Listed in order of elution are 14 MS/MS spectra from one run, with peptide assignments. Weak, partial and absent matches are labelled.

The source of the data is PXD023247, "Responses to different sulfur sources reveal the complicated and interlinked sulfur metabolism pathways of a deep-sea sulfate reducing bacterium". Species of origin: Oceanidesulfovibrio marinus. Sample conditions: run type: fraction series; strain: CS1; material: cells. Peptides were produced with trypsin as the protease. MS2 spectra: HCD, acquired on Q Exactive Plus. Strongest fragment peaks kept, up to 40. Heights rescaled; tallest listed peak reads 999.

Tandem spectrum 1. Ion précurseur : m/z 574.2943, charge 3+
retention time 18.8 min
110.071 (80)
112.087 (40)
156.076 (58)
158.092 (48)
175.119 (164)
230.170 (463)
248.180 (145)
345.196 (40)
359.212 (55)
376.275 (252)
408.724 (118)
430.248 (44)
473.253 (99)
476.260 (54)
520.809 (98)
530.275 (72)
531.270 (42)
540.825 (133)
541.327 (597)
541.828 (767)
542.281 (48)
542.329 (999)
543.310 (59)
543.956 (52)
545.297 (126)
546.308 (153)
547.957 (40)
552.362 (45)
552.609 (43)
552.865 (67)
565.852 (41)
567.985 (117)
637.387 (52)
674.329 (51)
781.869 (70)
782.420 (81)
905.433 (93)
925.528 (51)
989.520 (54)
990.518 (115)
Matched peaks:
ion	m/z
y1 +R	175.119
y7	905.433
y8^2+ +R	531.270
b2 +[TMT6plex]-AE	430.248
b5^2+ +TER	408.724
y1-NH3	158.092
imm. R-NH3	112.087
intact tag	230.170
Top candidate: [TMT6plex]-AETERPSIIC[Carbamidomethyl]C[Carbamidomethyl]R
Est. probability: 90%
Competing matches: none
Intensity explained: 18%
From protein: Transketolase (tkt, A0A6P1ZK50)

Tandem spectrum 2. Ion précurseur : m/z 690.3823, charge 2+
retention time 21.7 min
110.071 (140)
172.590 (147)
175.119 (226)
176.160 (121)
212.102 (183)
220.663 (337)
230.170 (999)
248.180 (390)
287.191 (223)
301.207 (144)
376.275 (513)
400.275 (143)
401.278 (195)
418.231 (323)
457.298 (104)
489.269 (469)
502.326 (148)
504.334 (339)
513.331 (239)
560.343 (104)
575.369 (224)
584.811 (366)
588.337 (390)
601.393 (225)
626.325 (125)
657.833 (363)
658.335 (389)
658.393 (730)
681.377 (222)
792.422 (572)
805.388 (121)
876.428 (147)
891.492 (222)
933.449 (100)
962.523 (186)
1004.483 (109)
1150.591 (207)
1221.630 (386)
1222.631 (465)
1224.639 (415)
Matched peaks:
ion	m/z
y1 +K[TMT6plex]	376.275
y3 +GA	504.334
y4 +A	575.369
y6 +GC[Carbamidomethyl]	792.422
y7 +V	891.492
y8 +A	962.523
b1 +[TMT6plex]-G	287.191
b2 +M	418.231
b3 +A	489.269
b4 +V	588.337
b6 +GC[Carbamidomethyl]	805.388
b7 +A	876.428
b8 +G	933.449
b9 +A	1004.483
a4	560.343
precursor-H2O^2+	681.377
intact tag	230.170
Top candidate: [TMT6plex]-GMAVGC[Carbamidomethyl]AGAK[TMT6plex]
Est. probability: 99%
Competing matches: none
Intensity explained: 46%
From protein: Nickel-dependent lactate racemase (larA, A0A6P1ZLZ9)

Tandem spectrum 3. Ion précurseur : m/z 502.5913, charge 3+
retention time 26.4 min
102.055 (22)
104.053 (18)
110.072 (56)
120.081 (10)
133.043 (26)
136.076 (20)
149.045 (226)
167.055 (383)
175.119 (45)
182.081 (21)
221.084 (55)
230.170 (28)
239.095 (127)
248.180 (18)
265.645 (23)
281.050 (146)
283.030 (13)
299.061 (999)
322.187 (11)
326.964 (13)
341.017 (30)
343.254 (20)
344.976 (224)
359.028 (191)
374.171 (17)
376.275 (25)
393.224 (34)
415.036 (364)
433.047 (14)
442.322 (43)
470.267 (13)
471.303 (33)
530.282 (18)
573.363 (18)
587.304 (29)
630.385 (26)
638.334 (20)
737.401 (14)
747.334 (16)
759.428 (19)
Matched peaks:
ion	m/z
y1 +R	175.119
y2 +F	322.187
y3 +A	393.224
y4 +H	530.282
y4^2+	265.645
y5 +G	587.304
y6 +C[Carbamidomethyl]	747.334
y6^2+	374.171
b1 +[TMT6plex]-I	343.254
b2 +V	442.322
b3 +M	573.363
b4 +G	630.385
b5 +E	759.428
imm. E	102.055
imm. M	104.053
imm. H	110.072
imm. F	120.081
imm. C(cam)	133.043
intact tag	230.170
Top candidate: [TMT6plex]-IVMGEC[Carbamidomethyl]GHAFR
Est. probability: 90%
Competing matches: none
Intensity explained: 14%
From protein: (Fe-S)-binding protein (DQK91_09065, A0A6P1ZGE9)

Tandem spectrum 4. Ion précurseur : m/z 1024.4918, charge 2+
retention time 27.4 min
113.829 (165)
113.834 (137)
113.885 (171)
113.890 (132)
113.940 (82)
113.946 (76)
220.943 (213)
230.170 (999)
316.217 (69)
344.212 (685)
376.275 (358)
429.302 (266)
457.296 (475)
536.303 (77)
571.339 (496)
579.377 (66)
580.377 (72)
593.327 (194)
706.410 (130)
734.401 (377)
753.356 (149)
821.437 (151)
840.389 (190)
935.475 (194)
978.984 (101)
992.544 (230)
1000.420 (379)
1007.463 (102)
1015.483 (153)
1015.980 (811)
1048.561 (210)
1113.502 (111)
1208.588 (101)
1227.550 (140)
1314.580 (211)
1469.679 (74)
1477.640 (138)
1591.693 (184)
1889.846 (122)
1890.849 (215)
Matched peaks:
ion	m/z
y1 +K[TMT6plex]	376.275
y2 +C[Carbamidomethyl]	536.303
y3 +G	593.327
y4 +C[Carbamidomethyl]	753.356
y5 +S	840.389
y6 +C[Carbamidomethyl]	1000.420
y7 +I	1113.502
y8 +N	1227.550
y9 +S	1314.580
y10 +Y	1477.640
y11 +N	1591.693
b1 +[TMT6plex]-N	344.212
b2 +I	457.296
b3 +N	571.339
b4 +Y	734.401
b5 +S	821.437
b6 +N	935.475
b7 +I	1048.561
b8 +C[Carbamidomethyl]	1208.588
a1	316.217
a2	429.302
a4	706.410
precursor-H2O^2+	1015.483
precursor-NH3^2+	1015.980
intact tag	230.170
Top candidate: [TMT6plex]-NINYSNIC[Carbamidomethyl]SC[Carbamidomethyl]GC[Carbamidomethyl]K[TMT6plex]
Est. probability: 99%
Competing matches: none
Intensity explained: 79%
From protein: Cyclic dehypoxanthine futalosine synthase (mqnC, A0ABX6NMS6)

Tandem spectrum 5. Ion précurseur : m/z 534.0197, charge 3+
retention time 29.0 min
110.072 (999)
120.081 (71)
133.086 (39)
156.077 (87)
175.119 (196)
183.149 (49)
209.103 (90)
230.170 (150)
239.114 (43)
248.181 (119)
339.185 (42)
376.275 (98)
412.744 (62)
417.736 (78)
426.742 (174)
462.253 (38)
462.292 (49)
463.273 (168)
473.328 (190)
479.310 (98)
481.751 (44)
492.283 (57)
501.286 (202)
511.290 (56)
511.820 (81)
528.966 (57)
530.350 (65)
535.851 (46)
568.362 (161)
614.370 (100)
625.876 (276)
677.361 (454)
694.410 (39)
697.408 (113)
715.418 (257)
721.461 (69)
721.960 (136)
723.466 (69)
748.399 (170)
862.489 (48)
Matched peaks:
ion	m/z
y1 +K[TMT6plex]	376.275
y2 +P	473.328
y3 +G	530.350
b5^2+	479.310
b6^2+ +L	535.851
intact tag	230.170
Top candidate: [TMT6plex]-K[TMT6plex]LGAELGPK[TMT6plex]
Est. probability: 90%
Competing matches: none
Intensity explained: 12%
From protein: PilZ domain-containing protein (E8L03_20450, A0ABX6NKJ8)
Another precursor seems to contribute: [TMT6plex]-GVDITHAPIYER, 3+, precursor 533.96. Ions: y1 175.119, b3 501.286, b4 614.370, y5 677.361, b5 715.418, y6 748.399

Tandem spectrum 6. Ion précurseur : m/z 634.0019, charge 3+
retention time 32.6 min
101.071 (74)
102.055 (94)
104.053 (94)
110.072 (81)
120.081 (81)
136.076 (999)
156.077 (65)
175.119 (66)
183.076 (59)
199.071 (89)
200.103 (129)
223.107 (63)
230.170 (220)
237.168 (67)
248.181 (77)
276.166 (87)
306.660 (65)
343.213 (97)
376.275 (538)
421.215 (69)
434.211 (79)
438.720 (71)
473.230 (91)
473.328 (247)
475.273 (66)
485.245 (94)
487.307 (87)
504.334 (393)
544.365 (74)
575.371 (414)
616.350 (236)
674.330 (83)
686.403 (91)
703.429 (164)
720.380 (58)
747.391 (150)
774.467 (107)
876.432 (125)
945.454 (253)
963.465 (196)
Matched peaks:
ion	m/z
y1 +K[TMT6plex]	376.275
y2 +Q	504.334
y3 +A	575.371
y4 +Q	703.429
y5 +A	774.467
b4	616.350
b5 +M	747.391
b6 +E	876.432
b7 +S	963.465
y4-NH3	686.403
b7-H2O	945.454
a3	487.307
int. AQ	200.103
imm. Q	101.071
imm. E	102.055
imm. M	104.053
imm. Y	136.076
intact tag	230.170
Top candidate: [TMT6plex]-DIGTMESYAQAQK[TMT6plex]
Est. probability: 99%
Competing matches: none
Intensity explained: 70%
From protein: Nucleotidyltransferase family protein (E8L03_01215, A0ABX6NAK1)

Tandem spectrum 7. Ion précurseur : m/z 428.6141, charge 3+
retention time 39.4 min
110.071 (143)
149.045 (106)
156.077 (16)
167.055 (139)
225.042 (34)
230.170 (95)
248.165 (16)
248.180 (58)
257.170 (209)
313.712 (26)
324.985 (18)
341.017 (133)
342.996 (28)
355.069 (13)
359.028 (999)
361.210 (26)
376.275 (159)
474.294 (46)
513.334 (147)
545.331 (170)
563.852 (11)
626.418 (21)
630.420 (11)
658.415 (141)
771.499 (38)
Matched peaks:
ion	m/z
y1 +K[TMT6plex]	376.275
y2 +H	513.334
y2^2+	257.170
y3 +L	626.418
y3^2+	313.712
b1 +[TMT6plex]-M	361.210
b2 +I	474.294
b3 +A	545.331
b4 +L	658.415
b5 +L	771.499
a4	630.420
imm. H	110.071
intact tag	230.170
Top candidate: [TMT6plex]-MIALLHK[TMT6plex]
Est. probability: 99%
Competing matches: none
Intensity explained: 44%

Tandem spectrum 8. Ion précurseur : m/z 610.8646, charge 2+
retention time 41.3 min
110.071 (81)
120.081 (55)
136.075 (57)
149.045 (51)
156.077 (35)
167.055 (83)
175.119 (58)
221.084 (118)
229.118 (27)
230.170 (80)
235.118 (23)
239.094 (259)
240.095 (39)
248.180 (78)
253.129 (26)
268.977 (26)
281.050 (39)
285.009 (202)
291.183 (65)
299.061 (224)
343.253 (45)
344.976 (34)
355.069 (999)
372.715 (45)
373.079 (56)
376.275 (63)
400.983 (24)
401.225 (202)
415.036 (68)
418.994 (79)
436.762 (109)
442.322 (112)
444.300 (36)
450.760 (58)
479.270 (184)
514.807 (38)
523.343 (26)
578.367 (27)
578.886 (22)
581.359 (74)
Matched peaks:
ion	m/z
y1 +R	175.119
imm. F	120.081
intact tag	230.170
Top candidate: [TMT6plex]-SEIVALGFR
Est. probability: 60%
Competing matches: none

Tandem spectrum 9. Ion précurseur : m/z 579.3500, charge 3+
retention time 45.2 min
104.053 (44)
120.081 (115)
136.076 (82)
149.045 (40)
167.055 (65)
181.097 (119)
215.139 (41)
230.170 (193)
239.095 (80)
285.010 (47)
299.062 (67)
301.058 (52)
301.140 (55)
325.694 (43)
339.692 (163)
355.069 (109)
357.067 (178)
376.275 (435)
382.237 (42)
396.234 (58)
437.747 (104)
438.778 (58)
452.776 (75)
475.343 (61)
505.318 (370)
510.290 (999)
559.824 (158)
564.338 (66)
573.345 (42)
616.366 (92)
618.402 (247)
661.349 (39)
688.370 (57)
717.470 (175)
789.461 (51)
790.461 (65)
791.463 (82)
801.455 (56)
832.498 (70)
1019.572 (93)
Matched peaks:
ion	m/z
y1 +K[TMT6plex]	376.275
y2 +E	505.318
y3 +L	618.402
y4 +V	717.470
y5 +D	832.498
b3^2+ +[TMT6plex]-RYE	339.692
b4 +I	791.463
b4^2+	396.234
b5^2+ +L	452.776
b6 +D	1019.572
b6^2+	510.290
b7^2+ +V	559.824
b8^2+ +L	616.366
b3-NH3	661.349
precursor-H2O^3+	573.345
imm. Y	136.076
intact tag	230.170
Top candidate: [TMT6plex]-RYEILDVLEK[TMT6plex]
Est. probability: 99%
Competing matches: none
Intensity explained: 68%
From protein: Uncharacterized protein (DQK91_08250, A0A6P1ZKW6)

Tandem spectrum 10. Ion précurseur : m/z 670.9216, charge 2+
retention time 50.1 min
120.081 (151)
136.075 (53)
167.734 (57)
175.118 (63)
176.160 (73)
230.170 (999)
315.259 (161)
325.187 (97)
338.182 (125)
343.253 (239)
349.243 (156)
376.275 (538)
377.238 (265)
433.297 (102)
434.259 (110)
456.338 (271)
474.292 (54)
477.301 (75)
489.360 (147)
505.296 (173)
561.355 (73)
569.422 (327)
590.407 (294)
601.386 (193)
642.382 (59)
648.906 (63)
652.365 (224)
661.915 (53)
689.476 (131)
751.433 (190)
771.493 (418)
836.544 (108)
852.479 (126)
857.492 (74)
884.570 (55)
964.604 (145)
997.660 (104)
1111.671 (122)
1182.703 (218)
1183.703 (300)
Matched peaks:
ion	m/z
y1 +K[TMT6plex]	376.275
y2 +L	489.360
y3 +T	590.407
y4 +V	689.476
y5 +F	836.544
y7 +GA	964.604
b1 +[TMT6plex]-F	377.238
b2 +G	434.259
b3 +A	505.296
b4 +F	652.365
b5 +V	751.433
b6 +T	852.479
y7-NH3^2+	474.292
a1	349.243
a3	477.301
precursor-H2O^2+	661.915
imm. F	120.081
intact tag	230.170
Top candidate: [TMT6plex]-FGAFVTLK[TMT6plex]
Est. probability: 99%
Competing matches: none
Intensity explained: 55%

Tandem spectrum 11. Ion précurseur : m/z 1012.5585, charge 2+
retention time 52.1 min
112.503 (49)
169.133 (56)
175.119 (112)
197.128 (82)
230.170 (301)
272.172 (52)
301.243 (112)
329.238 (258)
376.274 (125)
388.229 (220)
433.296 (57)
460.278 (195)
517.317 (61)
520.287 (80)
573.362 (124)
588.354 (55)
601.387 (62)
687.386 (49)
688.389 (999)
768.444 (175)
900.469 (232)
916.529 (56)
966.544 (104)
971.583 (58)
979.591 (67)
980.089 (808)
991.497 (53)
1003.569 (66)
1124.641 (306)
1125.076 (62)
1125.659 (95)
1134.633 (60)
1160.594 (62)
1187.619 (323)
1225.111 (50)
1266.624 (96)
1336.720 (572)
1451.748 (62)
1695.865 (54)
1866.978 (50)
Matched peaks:
ion	m/z
y1 +R	175.119
y3 +NV	388.229
y11	1124.641
y13 +PD	1336.720
y14 +D	1451.748
y16 +ML	1695.865
b1 +[TMT6plex]-V	329.238
b2 +M	460.278
b3 +L	573.362
b4 +D	688.389
b6 +PD	900.469
a1	301.243
intact tag	230.170
Top candidate: [TMT6plex]-VMLDPDLPGVVVGDNVR
Est. probability: 90%
Competing matches: none
Intensity explained: 55%
From protein: histidine kinase (E8L03_19595, A0ABX6NK05)

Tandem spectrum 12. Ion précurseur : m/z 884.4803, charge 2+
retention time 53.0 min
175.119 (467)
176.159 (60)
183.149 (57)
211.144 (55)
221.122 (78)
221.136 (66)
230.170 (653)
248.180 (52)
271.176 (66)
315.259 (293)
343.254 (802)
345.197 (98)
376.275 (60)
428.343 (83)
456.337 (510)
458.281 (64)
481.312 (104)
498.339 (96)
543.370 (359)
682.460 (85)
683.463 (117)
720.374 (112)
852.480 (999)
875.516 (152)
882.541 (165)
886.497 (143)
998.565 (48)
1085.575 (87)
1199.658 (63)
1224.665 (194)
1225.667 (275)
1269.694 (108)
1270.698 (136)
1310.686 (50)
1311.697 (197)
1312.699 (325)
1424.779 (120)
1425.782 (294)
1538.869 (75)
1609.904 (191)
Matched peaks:
ion	m/z
y1 +R	175.119
y12	1310.686
b1 +[TMT6plex]-D	345.197
b2 +L	458.281
b4 +FD	720.374
precursor-CH4SO^2+	852.480
intact tag	230.170
Top candidate: [TMT6plex]-DLFDVVTAGVVTM[Oxidation]R
Est. probability: 90%
Competing matches: none
Intensity explained: 31%

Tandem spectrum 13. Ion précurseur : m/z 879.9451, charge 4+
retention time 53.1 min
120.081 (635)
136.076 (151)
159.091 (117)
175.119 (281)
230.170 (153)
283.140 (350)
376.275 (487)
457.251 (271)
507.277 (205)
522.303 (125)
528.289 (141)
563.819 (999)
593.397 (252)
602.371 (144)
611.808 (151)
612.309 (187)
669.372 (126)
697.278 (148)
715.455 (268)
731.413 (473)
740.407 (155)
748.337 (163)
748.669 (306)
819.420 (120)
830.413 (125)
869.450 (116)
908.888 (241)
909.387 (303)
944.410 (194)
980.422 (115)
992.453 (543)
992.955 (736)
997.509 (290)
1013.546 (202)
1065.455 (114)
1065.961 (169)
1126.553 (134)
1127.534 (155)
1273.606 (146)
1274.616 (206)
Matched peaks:
ion	m/z
y1 +R	175.119
y4 +GPQ	457.251
y5 +A	528.289
y8 +NST	830.413
y19^2+	992.453
b4	602.371
b5 +E	731.413
b8 +PAN	1013.546
y6-NH3	612.309
int. PAN	283.140
imm. F	120.081
intact tag	230.170
y19^2+ iso1	992.955
Top candidate: [TMT6plex]-TLGTEPANLFLFPPSGQDDISQENSTAGPQR
Est. probability: 90%
Competing matches: none
Intensity explained: 42%

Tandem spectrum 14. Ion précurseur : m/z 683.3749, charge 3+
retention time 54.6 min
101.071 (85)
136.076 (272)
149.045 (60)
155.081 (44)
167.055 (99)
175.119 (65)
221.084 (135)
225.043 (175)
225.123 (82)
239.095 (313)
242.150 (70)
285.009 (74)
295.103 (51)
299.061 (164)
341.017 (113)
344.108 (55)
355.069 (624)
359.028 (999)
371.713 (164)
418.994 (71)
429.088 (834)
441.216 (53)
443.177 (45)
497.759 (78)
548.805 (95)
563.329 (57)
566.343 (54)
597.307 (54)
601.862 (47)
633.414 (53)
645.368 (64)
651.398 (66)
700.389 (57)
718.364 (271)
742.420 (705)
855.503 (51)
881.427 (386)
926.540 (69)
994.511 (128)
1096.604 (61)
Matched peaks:
ion	m/z
y1 +R	175.119
y6	645.368
y7 +P	742.420
y7^2+	371.713
y8 +L	855.503
y9 +A	926.540
b4	718.364
b5 +Y	881.427
b6 +L	994.511
imm. Q	101.071
imm. Y	136.076
Top candidate: [TMT6plex]-EMLDYLQALPGVQSVR
Est. probability: 99%
Competing matches: none
Intensity explained: 33%